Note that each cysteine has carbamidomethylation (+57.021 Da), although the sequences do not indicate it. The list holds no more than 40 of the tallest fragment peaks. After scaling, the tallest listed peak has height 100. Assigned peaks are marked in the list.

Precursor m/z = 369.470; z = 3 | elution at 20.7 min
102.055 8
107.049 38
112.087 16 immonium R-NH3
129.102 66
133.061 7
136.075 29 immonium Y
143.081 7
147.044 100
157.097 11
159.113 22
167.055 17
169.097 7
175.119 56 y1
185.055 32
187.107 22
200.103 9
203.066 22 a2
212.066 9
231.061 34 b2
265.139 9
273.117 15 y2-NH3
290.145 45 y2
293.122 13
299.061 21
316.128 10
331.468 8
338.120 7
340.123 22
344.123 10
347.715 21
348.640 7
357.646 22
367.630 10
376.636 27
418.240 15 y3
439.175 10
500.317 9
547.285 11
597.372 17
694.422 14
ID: DDYIEKDR, carrying an iron(III) ion in place of three protons (+52.911 Da) at an undetermined site 0.90
Protein match: Ribulose bisphosphate carboxylase large chain (rbcL, P06292)
Location: 351-358
Precursor neutral mass: 1105.388 Da

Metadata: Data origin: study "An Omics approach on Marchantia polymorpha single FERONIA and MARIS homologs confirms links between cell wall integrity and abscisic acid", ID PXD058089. Source species: Marchantia polymorpha. Sample details: run type: fraction series; material: thallus with rhizoids; pooled conditions: Tak-1, Tak-2, Mpfer-1, Mpmri-1; extract: strong cation exchange fractionation; fraction: SCX fraction 6. Proteins were subjected to digestion with trypsin. Precursors were fragmented using HCD; instrument: Q Exactive Plus.